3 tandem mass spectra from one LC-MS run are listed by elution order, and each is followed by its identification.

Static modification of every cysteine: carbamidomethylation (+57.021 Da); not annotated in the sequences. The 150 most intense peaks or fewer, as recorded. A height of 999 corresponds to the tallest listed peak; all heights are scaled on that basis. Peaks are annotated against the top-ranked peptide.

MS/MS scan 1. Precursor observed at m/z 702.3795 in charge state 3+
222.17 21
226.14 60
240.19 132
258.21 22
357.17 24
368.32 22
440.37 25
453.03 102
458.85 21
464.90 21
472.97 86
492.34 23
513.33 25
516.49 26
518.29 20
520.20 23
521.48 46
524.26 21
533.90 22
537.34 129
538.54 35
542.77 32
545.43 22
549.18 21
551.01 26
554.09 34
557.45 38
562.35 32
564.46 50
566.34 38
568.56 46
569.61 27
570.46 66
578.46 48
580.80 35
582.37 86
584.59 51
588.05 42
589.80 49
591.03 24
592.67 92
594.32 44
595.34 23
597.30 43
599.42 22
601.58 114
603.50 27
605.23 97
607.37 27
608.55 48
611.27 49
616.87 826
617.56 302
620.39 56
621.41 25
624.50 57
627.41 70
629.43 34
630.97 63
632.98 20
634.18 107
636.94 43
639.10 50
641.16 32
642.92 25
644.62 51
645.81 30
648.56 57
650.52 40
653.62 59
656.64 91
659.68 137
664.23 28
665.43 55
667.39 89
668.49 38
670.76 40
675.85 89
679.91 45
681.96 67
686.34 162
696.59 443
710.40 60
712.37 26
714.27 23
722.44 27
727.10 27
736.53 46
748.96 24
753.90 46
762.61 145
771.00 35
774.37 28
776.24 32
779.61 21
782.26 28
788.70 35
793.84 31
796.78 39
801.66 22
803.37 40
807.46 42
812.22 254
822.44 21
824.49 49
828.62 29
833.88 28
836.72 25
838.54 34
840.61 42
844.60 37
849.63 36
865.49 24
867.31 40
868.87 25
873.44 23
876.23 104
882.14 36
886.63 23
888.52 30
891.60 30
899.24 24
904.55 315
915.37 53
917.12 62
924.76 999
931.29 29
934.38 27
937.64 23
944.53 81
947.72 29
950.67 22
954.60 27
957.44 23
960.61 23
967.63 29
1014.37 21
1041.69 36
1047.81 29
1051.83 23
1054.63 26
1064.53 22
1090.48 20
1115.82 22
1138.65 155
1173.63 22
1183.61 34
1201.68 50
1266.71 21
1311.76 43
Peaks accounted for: y4+ = 440.37, y5+ +P = 537.34, y6+ +Q = 665.43, y7+ +A = 736.53, y8+ +A = 807.46, y9+ +P = 904.55, y9++ = 453.03, y11+ +PH = 1138.65, y12+ +K = 1266.71, y12++ = 634.18, y14++ +QE = 762.61, y15++ +V = 812.22, y16++ +Q = 876.23, y17++ +P = 924.76, y17+++ = 616.87, y18+++ +K = 659.68, b2+ +EK = 258.21, b5+ +PQV = 582.37, b6+ +Q = 710.40, b8+ +EK = 967.63, b9+ +P = 1064.53, b10+ +H = 1201.68, b10++ = 601.58, b2-H2O+ = 240.19, p-H2O+++ = 696.59
Possible identities: {"EKPQVQEKPHPAAQPPAPR": "near certain, 99%"}
Formula: C93H149N29O27
Intensity explained: 47%
Backbone bonds with an ion: 15 of 18

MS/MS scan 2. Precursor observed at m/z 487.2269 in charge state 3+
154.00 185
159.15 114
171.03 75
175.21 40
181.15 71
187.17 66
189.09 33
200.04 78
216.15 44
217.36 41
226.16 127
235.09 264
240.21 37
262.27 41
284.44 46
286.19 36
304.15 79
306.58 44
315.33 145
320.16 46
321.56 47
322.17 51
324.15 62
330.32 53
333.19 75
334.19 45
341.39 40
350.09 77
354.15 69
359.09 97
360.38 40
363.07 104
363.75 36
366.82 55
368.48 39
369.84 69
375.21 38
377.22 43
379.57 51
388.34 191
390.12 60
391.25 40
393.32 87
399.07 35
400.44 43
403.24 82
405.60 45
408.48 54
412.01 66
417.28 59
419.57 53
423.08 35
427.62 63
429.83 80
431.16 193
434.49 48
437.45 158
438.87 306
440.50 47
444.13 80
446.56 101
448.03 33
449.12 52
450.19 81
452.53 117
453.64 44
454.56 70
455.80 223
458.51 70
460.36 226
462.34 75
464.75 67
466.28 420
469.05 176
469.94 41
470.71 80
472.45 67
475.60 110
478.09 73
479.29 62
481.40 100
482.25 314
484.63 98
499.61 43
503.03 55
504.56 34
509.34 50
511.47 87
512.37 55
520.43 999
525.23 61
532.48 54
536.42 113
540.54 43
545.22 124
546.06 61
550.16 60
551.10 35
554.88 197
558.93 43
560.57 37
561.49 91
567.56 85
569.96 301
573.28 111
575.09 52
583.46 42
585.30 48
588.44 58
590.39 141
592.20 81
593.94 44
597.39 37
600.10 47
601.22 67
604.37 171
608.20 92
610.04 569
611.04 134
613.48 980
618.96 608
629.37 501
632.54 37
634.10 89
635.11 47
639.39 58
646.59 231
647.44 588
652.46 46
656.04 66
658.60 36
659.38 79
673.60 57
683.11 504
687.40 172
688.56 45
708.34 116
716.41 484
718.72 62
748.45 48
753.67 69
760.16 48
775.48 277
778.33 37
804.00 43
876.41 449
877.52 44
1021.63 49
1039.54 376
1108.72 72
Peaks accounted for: y1+ +R = 175.21, y3+ +AS = 333.19, y6+ +PAK = 629.37, y6++ = 315.33, y7+ +S = 716.41, y7++ = 359.09, y8+ +C = 876.41, y8++ = 438.87, y9+ +Y = 1039.54, y9++ = 520.43, y10++ +V = 569.96, y11++ +S = 613.48, b2+ +SM(ox) = 235.09, b3+ +S = 322.17, y8-H2O++ = 429.83, y11-H2O++ = 604.37, b3-H2O+ = 304.15, b8-H2O++ = 455.80, b4-H2O+ or y11-H2O+++ = 403.24, p-H2O+++ = 481.40, y8+ iso1 = 877.52
Possible identities: {"SM(ox)SVYCSPAKASR": "near certain, 99%"}
Formula: C59H98N18O21S2
Intensity explained: 33%
Backbone bonds with an ion: 8 of 12

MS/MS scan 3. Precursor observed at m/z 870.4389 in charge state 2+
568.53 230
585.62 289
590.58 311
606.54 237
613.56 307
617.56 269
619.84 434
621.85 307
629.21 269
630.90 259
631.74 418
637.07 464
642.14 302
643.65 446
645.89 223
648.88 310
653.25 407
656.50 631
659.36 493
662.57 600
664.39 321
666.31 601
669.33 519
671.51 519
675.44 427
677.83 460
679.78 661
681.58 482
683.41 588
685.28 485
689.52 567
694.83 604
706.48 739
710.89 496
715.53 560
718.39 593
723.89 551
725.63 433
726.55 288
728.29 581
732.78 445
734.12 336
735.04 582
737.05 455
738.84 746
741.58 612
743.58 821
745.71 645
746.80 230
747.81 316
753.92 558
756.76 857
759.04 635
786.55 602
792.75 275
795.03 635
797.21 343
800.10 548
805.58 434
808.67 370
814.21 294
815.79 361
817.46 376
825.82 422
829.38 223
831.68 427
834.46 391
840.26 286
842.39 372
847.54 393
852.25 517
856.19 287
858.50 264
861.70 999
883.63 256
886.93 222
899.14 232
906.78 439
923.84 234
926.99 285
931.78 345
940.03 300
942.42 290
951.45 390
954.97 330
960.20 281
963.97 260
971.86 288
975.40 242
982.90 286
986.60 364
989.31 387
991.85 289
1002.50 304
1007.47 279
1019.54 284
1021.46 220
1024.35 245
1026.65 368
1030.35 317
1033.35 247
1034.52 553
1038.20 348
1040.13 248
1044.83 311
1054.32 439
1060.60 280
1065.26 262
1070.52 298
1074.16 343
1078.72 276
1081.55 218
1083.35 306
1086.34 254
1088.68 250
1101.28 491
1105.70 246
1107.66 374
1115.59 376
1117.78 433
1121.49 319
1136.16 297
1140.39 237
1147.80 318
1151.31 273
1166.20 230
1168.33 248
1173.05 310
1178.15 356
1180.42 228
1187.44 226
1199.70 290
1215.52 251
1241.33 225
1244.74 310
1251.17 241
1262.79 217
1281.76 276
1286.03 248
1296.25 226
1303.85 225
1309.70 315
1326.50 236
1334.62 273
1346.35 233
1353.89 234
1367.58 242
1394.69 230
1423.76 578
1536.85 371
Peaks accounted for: y7+ = 706.48, y8+ +Q = 834.46, b7+ = 656.50, b8+ +S = 743.58, b10+ +YQ = 1034.52, b13+ +TSS = 1309.70, b14+ +N = 1423.76, b15+ +L = 1536.85, b11++ or b6-NH3+ = 568.53, p-H2O++ = 861.70
Possible identities: {"AASRQAASYQTSSNLGK": "near certain, 99%"}
Formula: C71H118N24O27
Intensity explained: 10%
Backbone bonds with an ion: 7 of 16

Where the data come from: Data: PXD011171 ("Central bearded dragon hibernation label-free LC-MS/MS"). Taxonomy: Pogona vitticeps. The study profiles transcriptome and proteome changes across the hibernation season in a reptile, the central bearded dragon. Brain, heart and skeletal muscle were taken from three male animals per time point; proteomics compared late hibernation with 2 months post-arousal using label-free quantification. Digestion was done with trypsin. Spectra from Orbitrap Fusion Lumos. Fragments were measured at unit resolution, so match them within 0.5 m/z.